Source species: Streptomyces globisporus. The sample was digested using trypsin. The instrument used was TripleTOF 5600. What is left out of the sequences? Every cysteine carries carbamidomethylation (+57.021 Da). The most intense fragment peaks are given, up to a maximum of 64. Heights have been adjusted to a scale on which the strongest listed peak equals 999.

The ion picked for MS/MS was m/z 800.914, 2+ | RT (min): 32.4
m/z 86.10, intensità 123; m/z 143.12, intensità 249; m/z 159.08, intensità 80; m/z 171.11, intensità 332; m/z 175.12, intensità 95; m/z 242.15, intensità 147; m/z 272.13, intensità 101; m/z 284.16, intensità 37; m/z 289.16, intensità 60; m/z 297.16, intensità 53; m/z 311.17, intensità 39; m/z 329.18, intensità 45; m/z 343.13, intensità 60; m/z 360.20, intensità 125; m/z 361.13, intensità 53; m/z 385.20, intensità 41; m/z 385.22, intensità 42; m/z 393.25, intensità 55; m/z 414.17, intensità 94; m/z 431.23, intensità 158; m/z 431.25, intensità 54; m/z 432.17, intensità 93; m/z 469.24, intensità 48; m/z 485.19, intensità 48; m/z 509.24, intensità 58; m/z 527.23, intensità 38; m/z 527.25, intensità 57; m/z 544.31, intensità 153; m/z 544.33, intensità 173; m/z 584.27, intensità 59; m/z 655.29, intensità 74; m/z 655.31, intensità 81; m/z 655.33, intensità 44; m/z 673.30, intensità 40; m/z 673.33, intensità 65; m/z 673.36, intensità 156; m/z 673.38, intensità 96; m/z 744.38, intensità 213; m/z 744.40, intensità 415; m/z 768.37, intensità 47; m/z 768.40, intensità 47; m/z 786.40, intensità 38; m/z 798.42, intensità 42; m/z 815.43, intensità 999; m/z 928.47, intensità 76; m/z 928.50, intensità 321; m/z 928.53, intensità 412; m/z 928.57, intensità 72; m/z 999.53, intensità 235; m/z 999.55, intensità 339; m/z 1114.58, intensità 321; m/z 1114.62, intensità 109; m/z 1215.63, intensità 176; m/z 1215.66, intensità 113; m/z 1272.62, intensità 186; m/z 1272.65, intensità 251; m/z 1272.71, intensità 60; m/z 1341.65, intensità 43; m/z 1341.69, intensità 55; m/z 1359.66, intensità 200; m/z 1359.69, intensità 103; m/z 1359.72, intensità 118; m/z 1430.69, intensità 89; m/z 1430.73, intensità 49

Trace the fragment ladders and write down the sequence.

The uncharged mass of the precursor at m/z 800.914 (2+) is 1599.813 Da.

Starting from water plus a proton (19.018), the y series reads from the C-terminus:
y1 175.12: +156.10 = R
y2 289.16: +114.04 = N
y3 360.20: +71.04 = A
y4 431.23: +71.03 = A
y5 544.33: +113.10 = L/I
y6 673.36: +129.03 = E
y7 744.40: +71.04 = A
y8 815.43: +71.03 = A
y9 928.53: +113.10 = L/I
y10 999.55: +71.02 = A
y11 1114.58: +115.03 = D
y12 1215.63: +101.05 = T
y13 1272.65: +57.02 = G
y14 1359.69: +87.04 = S
y15 1430.73: +71.04 = A
MH+ - last y ion: 170.09 = a gap that fits A + V, or G + L/I (order open)

The b-ion series, read from the N-terminus, with a start of 1.007 (one proton):
b2 171.11: +170.10 = a gap that fits A + V, or G + L/I (order open)
b3 242.15: +71.04 = A
b4 329.18: +87.03 = S
b ion 786.40: +457.22 = a gap of unknown composition
b ion 928.47: +142.07 = tentatively A + A

From these steps alone: <gap 170.10>ASGTDALAAELAANR. L stands for leucine or isoleucine, which have the same mass.

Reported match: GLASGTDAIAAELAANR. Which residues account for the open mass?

GL weighs 170.106, for the gap of 170.10.
Calculated mass 1599.822 Da; observed 1599.813 Da.

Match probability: 99%
Matched peaks:
86.10	imm(L/I)
143.12	a_2
159.08	AS internal
171.11	b_2
175.12	y_1
242.15	b_3
272.13	y_2-17
289.16	y_2
311.17	b_4-18
329.18	b_4
360.20	y_3
431.23	y_4
469.24	b_6-18
544.33	y_5
584.27	b_7-18
655.31	b_8-18
673.36	y_6
744.40	y_7
768.40	b_9-18
786.40	b_9
798.42	y_8-17
815.43	y_8
928.47	b_11
928.53	y_9
999.55	y_10
1114.58	y_11
1215.63	y_12
1272.65	y_13
1341.69	y_14-18
1359.69	y_14
1430.73	y_15